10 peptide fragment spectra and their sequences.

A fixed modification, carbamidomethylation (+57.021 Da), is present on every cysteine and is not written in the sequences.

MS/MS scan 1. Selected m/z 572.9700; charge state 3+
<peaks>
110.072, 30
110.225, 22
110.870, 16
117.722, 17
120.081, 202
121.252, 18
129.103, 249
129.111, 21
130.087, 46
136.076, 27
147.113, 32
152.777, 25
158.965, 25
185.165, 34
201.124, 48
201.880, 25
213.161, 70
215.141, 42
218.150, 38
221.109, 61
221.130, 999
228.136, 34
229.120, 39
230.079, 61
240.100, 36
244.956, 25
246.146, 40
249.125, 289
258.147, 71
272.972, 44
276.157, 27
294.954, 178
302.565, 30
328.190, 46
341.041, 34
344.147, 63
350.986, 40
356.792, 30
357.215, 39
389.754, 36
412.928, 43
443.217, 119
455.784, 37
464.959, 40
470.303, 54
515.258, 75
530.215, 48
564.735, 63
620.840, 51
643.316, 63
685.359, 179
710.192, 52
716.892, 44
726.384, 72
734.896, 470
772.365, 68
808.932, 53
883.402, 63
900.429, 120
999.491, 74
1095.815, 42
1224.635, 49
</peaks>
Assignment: TFVEKLVQEQGSHSK
Estimated confidence: almost certain
Modifications: none
Error: +2.3 ppm
From protein: Myosin-10 (MYH10, P35580)
Taxon: Homo sapiens
Neutral mass: 1715.888 Da
Fragment ions: 147.113 -> y1, 515.258 -> y5, 643.316 -> y6, 772.365 -> y7, 900.429 -> y8, 999.491 -> y9, 620.840 -> y11 2+, 685.359 -> y12 2+, 734.896 -> y13 2+, 249.125 -> b2, 129.103 -> y1-H2O, 130.087 -> y1-NH3, 221.109 -> y4-NH3 2+, 883.402 -> y8-NH3, 726.384 -> y13-NH3 2+, 221.130 -> a2, 185.165 -> int LV-CO, 201.124 -> int VE-CO, 213.161 -> int LV, 228.136 -> int VQ, 229.120 -> int VE, 258.147 -> int EK, 357.215 -> int VEK, 470.303 -> int VEKL, 110.072 -> imm. H, 120.081 -> imm. F

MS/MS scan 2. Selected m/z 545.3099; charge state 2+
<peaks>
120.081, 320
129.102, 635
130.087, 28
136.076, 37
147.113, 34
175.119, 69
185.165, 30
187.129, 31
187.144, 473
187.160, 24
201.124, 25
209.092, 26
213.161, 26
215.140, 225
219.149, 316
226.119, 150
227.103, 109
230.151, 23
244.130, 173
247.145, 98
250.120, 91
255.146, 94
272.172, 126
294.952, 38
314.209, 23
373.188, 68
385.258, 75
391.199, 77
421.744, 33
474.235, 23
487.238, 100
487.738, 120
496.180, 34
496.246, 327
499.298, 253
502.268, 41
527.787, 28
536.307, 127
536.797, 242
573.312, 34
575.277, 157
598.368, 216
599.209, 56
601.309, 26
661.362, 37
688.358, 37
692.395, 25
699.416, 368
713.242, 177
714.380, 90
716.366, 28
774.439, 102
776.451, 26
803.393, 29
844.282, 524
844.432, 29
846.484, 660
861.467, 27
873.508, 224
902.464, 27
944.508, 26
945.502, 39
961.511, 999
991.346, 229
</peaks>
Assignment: KDFTVNLPR
Estimated confidence: almost certain
Modifications: none
Error: +6.8 ppm
From protein: 4-galactosyl-N-acetylglucosaminide 3-alpha-L-fucosyltransferase 9 (FUT9, Q9Y231)
Taxon: Homo sapiens
Neutral mass: 1088.605 Da
Fragment ions: 175.119 -> y1, 272.172 -> y2, 385.258 -> y3, 499.298 -> y4, 598.368 -> y5, 699.416 -> y6, 846.484 -> y7, 961.511 -> y8, 244.130 -> b2, 391.199 -> b3, 255.146 -> y2-NH3, 226.119 -> b2-H2O, 227.103 -> b2-NH3, 373.188 -> b3-H2O, 474.235 -> b4-H2O, 536.797 -> precursor-NH3 2+, 201.124 -> int TV, 120.081 -> imm. F

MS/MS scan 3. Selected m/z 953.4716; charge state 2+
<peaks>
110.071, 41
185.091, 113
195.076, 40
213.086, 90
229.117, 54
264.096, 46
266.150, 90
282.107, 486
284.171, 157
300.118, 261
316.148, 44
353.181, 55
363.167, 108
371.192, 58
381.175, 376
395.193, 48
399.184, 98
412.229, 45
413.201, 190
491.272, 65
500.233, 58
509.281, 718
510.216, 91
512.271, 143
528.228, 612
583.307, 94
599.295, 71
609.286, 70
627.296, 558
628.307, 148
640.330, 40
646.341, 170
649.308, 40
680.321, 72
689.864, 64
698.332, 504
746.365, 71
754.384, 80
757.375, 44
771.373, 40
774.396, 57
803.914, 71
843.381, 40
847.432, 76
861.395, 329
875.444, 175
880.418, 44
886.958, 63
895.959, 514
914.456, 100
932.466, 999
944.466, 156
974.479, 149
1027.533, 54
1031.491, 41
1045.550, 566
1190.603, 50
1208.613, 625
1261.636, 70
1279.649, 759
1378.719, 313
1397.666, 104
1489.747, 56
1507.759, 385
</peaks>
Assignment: DPSVEVAYIGTQHPQHK
Estimated confidence: almost certain
Modifications: none
Error: -4.9 ppm
From protein: Trans-1,2-dihydrobenzene-1,2-diol dehydrogenase (DHDH, Q9UQ10)
Taxon: Homo sapiens
Neutral mass: 1904.929 Da
Fragment ions: 284.171 -> y2, 412.229 -> y3, 509.281 -> y4, 646.341 -> y5, 774.396 -> y6, 875.444 -> y7, 932.466 -> y8, 1045.550 -> y9, 1208.613 -> y10, 1279.649 -> y11, 640.330 -> y11 2+, 1378.719 -> y12, 689.864 -> y12 2+, 1507.759 -> y13, 754.384 -> y13 2+, 803.914 -> y14 2+, 847.432 -> y15 2+, 895.959 -> y16 2+, 213.086 -> b2, 300.118 -> b3, 399.184 -> b4, 528.228 -> b5, 627.296 -> b6, 698.332 -> b7, 861.395 -> b8, 974.479 -> b9, 1031.491 -> b10, 1397.666 -> b13, 880.418 -> b16 2+, 491.272 -> y4-H2O, 757.375 -> y6-NH3, 914.456 -> y8-H2O, 1027.533 -> y9-H2O, 1190.603 -> y10-H2O, 1261.636 -> y11-H2O, 1489.747 -> y13-H2O, 886.958 -> y16-H2O 2+, 195.076 -> b2-H2O, 282.107 -> b3-H2O, 381.175 -> b4-H2O, 510.216 -> b5-H2O, 609.286 -> b6-H2O, 680.321 -> b7-H2O, 843.381 -> b8-H2O, 185.091 -> a2, 371.192 -> a4, 500.233 -> a5, 944.466 -> precursor-H2O 2+, 229.117 -> int VE, 316.148 -> int SVE, 413.201 -> int PSVE, 512.271 -> int PSVEV, 583.307 -> int PSVEVA, 110.071 -> imm. H

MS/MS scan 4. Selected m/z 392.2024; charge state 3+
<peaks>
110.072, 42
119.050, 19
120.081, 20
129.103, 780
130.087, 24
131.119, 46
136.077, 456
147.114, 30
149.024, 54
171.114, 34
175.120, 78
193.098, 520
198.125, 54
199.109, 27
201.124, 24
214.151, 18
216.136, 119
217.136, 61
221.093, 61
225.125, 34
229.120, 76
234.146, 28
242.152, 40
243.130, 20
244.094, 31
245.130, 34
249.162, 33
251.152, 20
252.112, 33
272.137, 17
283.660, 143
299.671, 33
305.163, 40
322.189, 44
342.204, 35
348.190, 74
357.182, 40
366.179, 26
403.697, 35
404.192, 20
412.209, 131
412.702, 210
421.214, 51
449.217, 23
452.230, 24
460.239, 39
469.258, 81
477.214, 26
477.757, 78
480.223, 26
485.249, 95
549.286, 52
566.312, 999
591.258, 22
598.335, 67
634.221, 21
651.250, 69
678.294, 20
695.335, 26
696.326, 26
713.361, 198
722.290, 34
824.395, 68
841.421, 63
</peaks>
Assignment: GYIQDLHNSK
Estimated confidence: almost certain
Modifications: none
Error: +6.4 ppm
From protein: Chondroitin sulfate synthase 3 (CHSY3, Q70JA7)
Taxon: Homo sapiens
Neutral mass: 1173.585 Da
Fragment ions: 147.114 -> y1, 234.146 -> y2, 348.190 -> y3, 485.249 -> y4, 243.130 -> y4 2+, 598.335 -> y5, 299.671 -> y5 2+, 713.361 -> y6, 357.182 -> y6 2+, 841.421 -> y7, 421.214 -> y7 2+, 477.757 -> y8 2+, 221.093 -> b2, 129.103 -> y1-H2O, 130.087 -> y1-NH3, 216.136 -> y2-H2O, 824.395 -> y7-NH3, 412.209 -> y7-H2O 2+, 412.702 -> y7-NH3 2+, 193.098 -> a2, 201.124 -> int DL-CO, 229.120 -> int DL, 242.152 -> int IQ, 244.094 -> int QD, 251.152 -> int LH, 252.112 -> int HN, 366.179 -> int DLH, 452.230 -> int LHNS, 480.223 -> int DLHN, 110.072 -> imm. H, 136.077 -> imm. Y

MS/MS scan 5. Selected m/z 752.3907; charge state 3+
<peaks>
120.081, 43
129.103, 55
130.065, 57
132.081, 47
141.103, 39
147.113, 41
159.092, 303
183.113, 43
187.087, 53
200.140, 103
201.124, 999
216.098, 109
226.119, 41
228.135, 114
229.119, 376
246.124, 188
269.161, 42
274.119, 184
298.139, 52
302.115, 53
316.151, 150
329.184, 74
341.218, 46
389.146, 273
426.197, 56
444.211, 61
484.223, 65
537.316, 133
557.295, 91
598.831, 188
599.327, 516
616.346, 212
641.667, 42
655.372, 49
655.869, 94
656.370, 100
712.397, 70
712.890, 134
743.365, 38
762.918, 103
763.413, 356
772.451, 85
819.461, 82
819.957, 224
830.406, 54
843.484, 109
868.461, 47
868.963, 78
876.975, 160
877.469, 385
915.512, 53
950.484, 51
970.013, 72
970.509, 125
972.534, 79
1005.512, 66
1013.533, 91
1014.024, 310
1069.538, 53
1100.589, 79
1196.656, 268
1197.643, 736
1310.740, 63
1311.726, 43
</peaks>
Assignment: DISWDLTNLPQQ(deam)ARPPFQK
Estimated confidence: highly likely
Other candidates: DISWDLTNLPQ(deam)QARPPFQK, less likely
Modifications: deamidation on Q12
Error: +5.3 ppm
From protein: 4-galactosyl-N-acetylglucosaminide 3-alpha-L-fucosyltransferase 9 (FUT9, Q9Y231)
Taxon: Homo sapiens
Neutral mass: 2254.150 Da
Fragment ions (first sequence): 147.113 -> y1, 616.346 -> y5, 772.451 -> y6, 843.484 -> y7, 972.534 -> y8, 1100.589 -> y9, 1197.643 -> y10, 599.327 -> y10 2+, 1310.740 -> y11, 655.869 -> y11 2+, 712.890 -> y12 2+, 763.413 -> y13 2+, 819.957 -> y14 2+, 877.469 -> y15 2+, 970.509 -> y16 2+, 1014.024 -> y17 2+, 229.119 -> b2, 316.151 -> b3, 129.103 -> y1-H2O, 868.461 -> y15-H2O 2+, 868.963 -> y15-NH3 2+, 1005.512 -> y17-NH3 2+, 298.139 -> b3-H2O, 484.223 -> b4-H2O, 201.124 -> a2, 200.140 -> int NL-CO, 216.098 -> int TN, 226.119 -> int PQ, 228.135 -> int NL, 246.124 -> int SW-CO, 274.119 -> int SW, 302.115 -> int WD, 329.184 -> int LTN, 389.146 -> int SWD, 426.197 -> int PQQ(deam)A, 444.211 -> int DLTN, 120.081 -> imm. F, 159.092 -> imm. W, 656.370 -> y11 2+ 13C

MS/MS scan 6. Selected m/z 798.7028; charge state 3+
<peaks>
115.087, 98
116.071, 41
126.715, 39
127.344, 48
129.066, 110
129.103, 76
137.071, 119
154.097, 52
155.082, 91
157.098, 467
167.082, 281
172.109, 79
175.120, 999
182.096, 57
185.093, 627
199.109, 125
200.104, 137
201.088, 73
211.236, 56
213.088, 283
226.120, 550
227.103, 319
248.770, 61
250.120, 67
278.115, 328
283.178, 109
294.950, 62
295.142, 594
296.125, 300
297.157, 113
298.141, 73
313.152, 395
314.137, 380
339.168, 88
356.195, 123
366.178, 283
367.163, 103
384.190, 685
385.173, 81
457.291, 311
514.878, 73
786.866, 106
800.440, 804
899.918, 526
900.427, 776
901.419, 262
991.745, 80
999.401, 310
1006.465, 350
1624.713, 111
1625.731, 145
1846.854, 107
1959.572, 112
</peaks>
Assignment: SPQAPDPEEEENRDSQQPGKR
Estimated confidence: highly likely
Modifications: none
Error: +0.9 ppm
From protein: Fanconi anemia group E protein (FANCE, Q9HB96)
Taxon: Homo sapiens
Neutral mass: 2393.087 Da
Fragment ions: 175.120 -> y1, 457.291 -> y4, 800.440 -> y7, 899.918 -> y15 2+, 185.093 -> b2, 313.152 -> b3, 384.190 -> b4, 172.109 -> y3-NH3 2+, 167.082 -> b2-H2O, 295.142 -> b3-H2O, 296.125 -> b3-NH3, 366.178 -> b4-H2O, 367.163 -> b4-NH3, 157.098 -> a2, 356.195 -> a4, 155.082 -> int PG, 199.109 -> int PE-CO, 200.104 -> int QA, 213.088 -> int PD, 226.120 -> int PQ, 227.103 -> int PE, 283.178 -> int PGK, 297.157 -> int PQA, 900.427 -> y15 2+ 13C

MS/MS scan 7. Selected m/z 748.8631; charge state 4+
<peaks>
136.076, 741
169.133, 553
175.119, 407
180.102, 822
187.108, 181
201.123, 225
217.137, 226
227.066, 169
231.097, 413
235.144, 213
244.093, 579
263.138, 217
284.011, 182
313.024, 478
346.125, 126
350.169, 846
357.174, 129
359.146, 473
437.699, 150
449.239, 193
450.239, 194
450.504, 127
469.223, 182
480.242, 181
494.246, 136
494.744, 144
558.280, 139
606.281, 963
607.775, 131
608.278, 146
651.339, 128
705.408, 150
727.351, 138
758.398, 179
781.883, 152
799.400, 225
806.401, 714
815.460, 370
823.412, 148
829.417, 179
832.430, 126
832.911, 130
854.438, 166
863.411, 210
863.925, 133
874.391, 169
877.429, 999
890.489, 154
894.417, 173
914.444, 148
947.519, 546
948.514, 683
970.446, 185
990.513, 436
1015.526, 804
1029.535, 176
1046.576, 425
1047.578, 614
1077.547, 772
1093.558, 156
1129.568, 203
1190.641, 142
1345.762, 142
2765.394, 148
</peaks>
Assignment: LM(ox)SFHQNLQDVTEDQLSLASIHYMR
Estimated confidence: highly likely
Modifications: oxidation on M2
Error: +0.5 ppm
From protein: Intraflagellar transport protein 56 (IFT56, A0AVF1)
Taxon: Homo sapiens
Neutral mass: 2991.423 Da
Fragment ions: 175.119 -> y1, 469.223 -> y3, 606.281 -> y4, 806.401 -> y6, 877.429 -> y7, 990.513 -> y8, 1077.547 -> y9, 1190.641 -> y10, 781.883 -> y13 2+, 874.391 -> b7, 437.699 -> b7 2+, 494.246 -> b8 2+, 651.339 -> y11-NH3 2+, 823.412 -> y14-H2O 2+, 970.446 -> b8-NH3, 346.125 -> int TED, 357.174 -> int LQD, 136.076 -> imm. Y, 494.744 -> b8 2+ 13C

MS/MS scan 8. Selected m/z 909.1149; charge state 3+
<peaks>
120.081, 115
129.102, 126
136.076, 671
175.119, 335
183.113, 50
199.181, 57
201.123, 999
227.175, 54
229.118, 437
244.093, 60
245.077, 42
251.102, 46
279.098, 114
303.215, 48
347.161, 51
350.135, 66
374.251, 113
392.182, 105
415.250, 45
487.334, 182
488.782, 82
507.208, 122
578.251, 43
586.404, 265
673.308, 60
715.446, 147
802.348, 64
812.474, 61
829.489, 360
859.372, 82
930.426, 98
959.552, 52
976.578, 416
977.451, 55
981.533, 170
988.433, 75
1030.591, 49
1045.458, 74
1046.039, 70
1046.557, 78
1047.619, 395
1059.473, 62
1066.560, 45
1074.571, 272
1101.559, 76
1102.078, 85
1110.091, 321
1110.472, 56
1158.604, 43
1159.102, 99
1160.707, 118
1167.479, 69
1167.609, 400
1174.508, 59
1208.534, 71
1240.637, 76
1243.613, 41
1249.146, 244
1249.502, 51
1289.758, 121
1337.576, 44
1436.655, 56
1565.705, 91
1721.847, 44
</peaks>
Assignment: DLYDAGEGRWGTDELAFNEVLAKR
Estimated confidence: almost certain
Modifications: none
Error: +3.1 ppm
From protein: Annexin A13 (ANXA13, P27216)
Taxon: Homo sapiens
Neutral mass: 2724.323 Da
Fragment ions: 175.119 -> y1, 303.215 -> y2, 374.251 -> y3, 487.334 -> y4, 586.404 -> y5, 715.446 -> y6, 829.489 -> y7, 415.250 -> y7 2+, 488.782 -> y8 2+, 1046.039 -> y18 2+, 229.118 -> b2, 392.182 -> b3, 507.208 -> b4, 578.251 -> b5, 1101.559 -> y20-NH3 2+, 201.123 -> a2, 244.093 -> int NE, 245.077 -> int DE, 251.102 -> int YD-CO, 279.098 -> int YD, 350.135 -> int YDA, 120.081 -> imm. F, 136.076 -> imm. Y

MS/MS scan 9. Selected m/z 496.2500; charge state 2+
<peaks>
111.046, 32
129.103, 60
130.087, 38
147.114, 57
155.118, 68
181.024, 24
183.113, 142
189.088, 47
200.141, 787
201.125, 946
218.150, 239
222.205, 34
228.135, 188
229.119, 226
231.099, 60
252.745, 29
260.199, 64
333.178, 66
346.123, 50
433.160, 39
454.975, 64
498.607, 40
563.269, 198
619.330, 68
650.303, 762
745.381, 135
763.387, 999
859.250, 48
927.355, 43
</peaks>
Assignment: N(deam)IISTEDAK
Estimated confidence: highly likely
Modifications: deamidation on N1
Error: -1.5 ppm
From protein: Splicing factor C9orf78 (C9orf78, Q9NZ63)
Taxon: Homo sapiens
Neutral mass: 990.485 Da
Fragment ions: 147.114 -> y1, 218.150 -> y2, 333.178 -> y3, 563.269 -> y5, 650.303 -> y6, 763.387 -> y7, 229.119 -> b2, 129.103 -> y1-H2O, 130.087 -> y1-NH3, 200.141 -> y2-H2O, 745.381 -> y7-H2O, 201.125 -> a2, 189.088 -> int ST, 231.099 -> int TE, 346.123 -> int TED, 433.160 -> int STED

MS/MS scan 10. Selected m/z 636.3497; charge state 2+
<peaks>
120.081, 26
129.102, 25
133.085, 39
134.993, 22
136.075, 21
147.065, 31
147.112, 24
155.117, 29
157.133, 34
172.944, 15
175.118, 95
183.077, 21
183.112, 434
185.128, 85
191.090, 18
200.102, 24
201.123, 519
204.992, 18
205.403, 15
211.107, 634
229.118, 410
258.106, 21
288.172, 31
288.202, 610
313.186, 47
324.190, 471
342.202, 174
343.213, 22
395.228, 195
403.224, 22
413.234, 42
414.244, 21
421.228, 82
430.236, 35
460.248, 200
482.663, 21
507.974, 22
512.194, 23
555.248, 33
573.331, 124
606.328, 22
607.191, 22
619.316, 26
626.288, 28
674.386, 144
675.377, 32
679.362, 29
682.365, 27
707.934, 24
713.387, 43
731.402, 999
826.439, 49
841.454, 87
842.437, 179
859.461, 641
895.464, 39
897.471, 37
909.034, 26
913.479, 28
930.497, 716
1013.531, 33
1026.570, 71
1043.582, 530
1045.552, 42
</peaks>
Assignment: (ac)-SVLAQGTLGDLR
Estimated confidence: almost certain
Modifications: acetylation on the N-terminus
Error: -2.6 ppm
From protein: Trans-1,2-dihydrobenzene-1,2-diol dehydrogenase (DHDH, Q9UQ10)
Taxon: Homo sapiens
Neutral mass: 1270.685 Da
Fragment ions: 175.118 -> y1, 288.202 -> y2, 403.224 -> y3, 460.248 -> y4, 573.331 -> y5, 674.386 -> y6, 731.402 -> y7, 859.461 -> y8, 430.236 -> y8 2+, 930.497 -> y9, 1043.582 -> y10, 229.118 -> b2, 342.202 -> b3, 413.234 -> b4, 713.387 -> y7-H2O, 841.454 -> y8-H2O, 842.437 -> y8-NH3, 421.228 -> y8-H2O 2+, 913.479 -> y9-NH3, 211.107 -> b2-H2O, 324.190 -> b3-H2O, 395.228 -> b4-H2O, 201.123 -> a2, 157.133 -> int LA-CO, 185.128 -> int LA, 200.102 -> int AQ, 313.186 -> int LAQ

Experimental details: Biological source: Homo sapiens. Proteins were subjected to digestion with trypsin. Peptides were fragmented with HCD.